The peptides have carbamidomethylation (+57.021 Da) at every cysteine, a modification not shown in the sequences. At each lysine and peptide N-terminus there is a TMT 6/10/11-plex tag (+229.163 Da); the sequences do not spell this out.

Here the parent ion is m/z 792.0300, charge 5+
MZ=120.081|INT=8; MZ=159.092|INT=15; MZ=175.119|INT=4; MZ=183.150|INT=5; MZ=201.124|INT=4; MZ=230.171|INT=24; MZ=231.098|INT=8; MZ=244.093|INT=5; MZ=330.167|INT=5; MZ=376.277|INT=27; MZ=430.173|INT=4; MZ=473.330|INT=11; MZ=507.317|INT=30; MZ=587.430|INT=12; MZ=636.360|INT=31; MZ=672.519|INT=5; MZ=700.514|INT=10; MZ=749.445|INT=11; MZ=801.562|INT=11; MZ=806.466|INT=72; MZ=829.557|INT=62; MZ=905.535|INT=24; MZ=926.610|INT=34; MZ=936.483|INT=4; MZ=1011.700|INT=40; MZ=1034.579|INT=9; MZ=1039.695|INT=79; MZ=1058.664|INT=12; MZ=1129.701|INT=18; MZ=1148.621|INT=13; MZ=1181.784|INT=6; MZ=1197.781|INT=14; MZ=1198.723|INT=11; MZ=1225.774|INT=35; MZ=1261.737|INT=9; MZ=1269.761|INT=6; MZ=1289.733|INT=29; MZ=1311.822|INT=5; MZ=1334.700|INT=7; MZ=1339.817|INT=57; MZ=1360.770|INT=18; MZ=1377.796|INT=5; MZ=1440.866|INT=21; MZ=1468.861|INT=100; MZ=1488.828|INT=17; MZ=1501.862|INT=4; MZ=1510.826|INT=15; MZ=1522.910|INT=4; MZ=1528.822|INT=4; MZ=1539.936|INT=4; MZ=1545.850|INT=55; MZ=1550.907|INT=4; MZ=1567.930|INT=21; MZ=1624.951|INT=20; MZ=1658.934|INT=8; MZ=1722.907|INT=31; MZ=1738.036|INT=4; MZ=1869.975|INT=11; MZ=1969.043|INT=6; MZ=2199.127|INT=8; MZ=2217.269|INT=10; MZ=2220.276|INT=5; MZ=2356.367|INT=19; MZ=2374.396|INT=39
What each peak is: y1 +R = 175.119, y10 = 1510.826, y12 +PD = 1722.907, y13 +F = 1869.975, y14 +V = 1969.043, y16 +TE = 2199.127, b1 +K = 587.430, b2 +L = 700.514, b3 +T = 801.562, b6 +AGE = 1058.664, b7 +A = 1129.701, b8 +C = 1289.733, b9 +A = 1360.770, b10 +Q = 1488.828, b11 +G = 1545.850, b12 +L = 1658.934, b8-H2O^2+ = 636.360, b11-NH3 = 1528.822, a2 = 672.519, a8 = 1261.737, VTE internal = 330.167, immonium F = 120.081, immonium W = 159.092, intact tag = 230.171
Best candidate: KLTAGEACAQGLVTEVFPDSTFQKEVWTR (confidence 99%)
Elemental formula: C169[13C]12H286N41[15N]3O52S | Error: +0.4 ppm | Matched intensity: 30% | Protein match: Enoyl-CoA delta isomerase 2 (ECI2, O75521)

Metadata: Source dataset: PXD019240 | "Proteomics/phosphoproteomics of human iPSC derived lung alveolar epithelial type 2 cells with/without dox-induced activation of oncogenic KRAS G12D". The sample under study is from Homo sapiens. Conditions of this sample: strain: iPSC line with NKX2-1 GFP and SFTPC tdTomato reporters; material: iPSC-derived alveolar epithelial type 2 cells; genotype: doxycycline-inducible KRAS G12D in AAVS1; extract: whole proteome; tmt mix: doxycycline vs vehicle. The proteins underwent trypsin digestion. Instrument = Q Exactive HF-X. Processing: isotope clusters collapsed and converted to charge 1; other peaks left as measured.